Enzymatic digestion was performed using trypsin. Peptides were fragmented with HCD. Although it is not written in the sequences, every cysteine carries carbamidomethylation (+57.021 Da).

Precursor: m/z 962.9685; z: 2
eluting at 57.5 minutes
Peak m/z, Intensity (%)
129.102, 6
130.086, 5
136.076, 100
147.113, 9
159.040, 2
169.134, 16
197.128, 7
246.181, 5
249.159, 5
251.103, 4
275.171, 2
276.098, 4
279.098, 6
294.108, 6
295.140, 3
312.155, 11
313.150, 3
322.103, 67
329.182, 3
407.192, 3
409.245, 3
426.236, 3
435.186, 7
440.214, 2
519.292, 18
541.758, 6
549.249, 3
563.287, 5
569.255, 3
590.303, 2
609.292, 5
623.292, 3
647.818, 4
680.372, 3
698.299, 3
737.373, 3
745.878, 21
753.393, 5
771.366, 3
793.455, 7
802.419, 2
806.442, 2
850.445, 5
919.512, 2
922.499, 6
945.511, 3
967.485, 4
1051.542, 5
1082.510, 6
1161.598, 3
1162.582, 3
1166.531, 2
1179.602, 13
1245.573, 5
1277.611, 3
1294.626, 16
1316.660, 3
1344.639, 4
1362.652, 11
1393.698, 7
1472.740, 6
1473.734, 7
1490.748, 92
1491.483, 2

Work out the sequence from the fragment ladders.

Precursor (2+) at m/z 962.9685: neutral mass 1923.922 Da.

Series: y; read from: C-terminus; start: water plus a proton (19.018):
y1 147.113: +128.095 = K
y2 246.181: +99.068 = V
y3 409.245: +163.064 = Y
y5 680.372: +271.127 = perhaps D + R (order unknown)
y6 793.455: +113.083 = L/I
y7 922.499: +129.044 = E
y8 1051.542: +129.043 = E
y9 1179.602: +128.060 = Q
y10 1294.626: +115.024 = D
y11 1393.698: +99.072 = V
y12 1490.748: +97.050 = P
MH+ minus the last y ion: 434.18 = a gap, not read here

b series | from N-terminus | start H+ (1.007):
b1 159.040: +158.033 = D with the terminal +43.01
b2 322.103: +163.063 = Y
b3 435.186: +113.083 = L/I
b? 1245.573: +810.387 = a gap, not read here

These steps get as far as [Carbamyl]-DYLPVDQEEL(271.127 Da)YVK, leaving the gaps open. Mass does not tell L from I, so L stands for either.

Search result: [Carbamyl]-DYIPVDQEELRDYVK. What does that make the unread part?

The gap of 271.127 is RD, calculated 271.128.
Its calculated mass is 1923.921 Da, and the precursor gives 1923.922.

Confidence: firm, 99%
Fragment matches: 136.076 (immonium Y), 1490.748 (y12), 322.103 (b2), 745.878 (y12 2+), 1294.626 (y10), 169.134 (internal PV-CO), 1179.602 (y9), 312.155 (internal PVD), 147.113 (y1), 435.186 (b3), 793.455 (y6), 197.128 (internal PV), 1393.698 (y11), 1473.734 (y12-NH3), 279.098 (internal DY), 1472.740 (y12-H2O), 129.102 (y1-H2O), 922.499 (y7), 294.108 (a2), 130.086 (y1-NH3), 246.181 (y2), 1051.542 (y8), 1245.573 (b10), 647.818 (y10 2+), 251.103 (internal DY-CO), 407.192 (a3), 569.255 (internal PVDQE), 698.299 (internal PVDQEE), 680.372 (y5), 1162.582 (y9-NH3), 409.245 (y3), 1277.611 (y10-NH3), 1161.598 (y9-H2O), 590.303 (y9 2+), 802.419 (y13 2+), 440.214 (internal PVDQ), 159.040 (b1)